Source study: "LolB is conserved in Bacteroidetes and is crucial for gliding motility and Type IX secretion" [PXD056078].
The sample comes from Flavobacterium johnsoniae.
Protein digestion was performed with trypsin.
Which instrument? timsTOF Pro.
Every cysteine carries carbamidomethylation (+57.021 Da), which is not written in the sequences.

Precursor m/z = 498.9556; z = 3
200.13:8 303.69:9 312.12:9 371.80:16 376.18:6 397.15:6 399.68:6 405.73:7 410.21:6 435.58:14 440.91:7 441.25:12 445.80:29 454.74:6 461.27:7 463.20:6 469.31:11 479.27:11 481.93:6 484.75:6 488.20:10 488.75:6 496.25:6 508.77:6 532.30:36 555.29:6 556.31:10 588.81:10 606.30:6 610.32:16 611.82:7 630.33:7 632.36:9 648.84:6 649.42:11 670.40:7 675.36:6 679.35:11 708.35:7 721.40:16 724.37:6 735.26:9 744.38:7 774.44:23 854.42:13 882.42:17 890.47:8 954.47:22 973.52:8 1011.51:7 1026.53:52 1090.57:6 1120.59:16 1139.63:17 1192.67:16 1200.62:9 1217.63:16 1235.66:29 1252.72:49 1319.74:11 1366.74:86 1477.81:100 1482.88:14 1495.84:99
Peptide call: KNIIHDNKASNLK (99%)
Modified residues: none | Elemental formula: C64H111N21O20 | Calculated monoisotopic mass: 1493.8314 Da | Intensity explained: 35% | Bond coverage: 9 of 12 | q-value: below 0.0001 | Taxon: Flavobacterium johnsoniae | Neutral mass: 1493.845 Da
Peak annotations:
200.13 8 n/a
303.69 9 b5++
312.12 9 n/a
371.80 16 n/a
376.18 6 n/a
397.15 6 n/a
399.68 6 n/a
405.73 7 n/a
410.21 6 n/a
435.58 14 n/a
440.91 7 n/a
441.25 12 n/a
445.80 29 n/a
454.74 6 n/a
461.27 7 y4
463.20 6 n/a
469.31 11 b4
479.27 11 n/a
481.93 6 n/a
484.75 6 n/a
488.20 10 n/a
488.75 6 n/a
496.25 6 n/a
508.77 6 n/a
532.30 36 y5
555.29 6 n/a
556.31 10 n/a
588.81 10 n/a
606.30 6 n/a
610.32 16 n/a
611.82 7 n/a
630.33 7 n/a
632.36 9 n/a
648.84 6 n/a
649.42 11 n/a
670.40 7 n/a
675.36 6 y12-NH3++
679.35 11 n/a
708.35 7 n/a
721.40 16 b6
724.37 6 n/a
735.26 9 n/a
744.38 7 n/a
774.44 23 y7
854.42 13 n/a
882.42 17 n/a
890.47 8 n/a
954.47 22 n/a
973.52 8 n/a
1011.51 7 n/a
1026.53 52 y9
1090.57 6 n/a
1120.59 16 n/a
1139.63 17 y10
1192.67 16 n/a
1200.62 9 n/a
1217.63 16 b11-H2O
1235.66 29 b11
1252.72 49 y11
1319.74 11 n/a
1366.74 86 y12
1477.81 100 n/a
1482.88 14 n/a
1495.84 99 n/a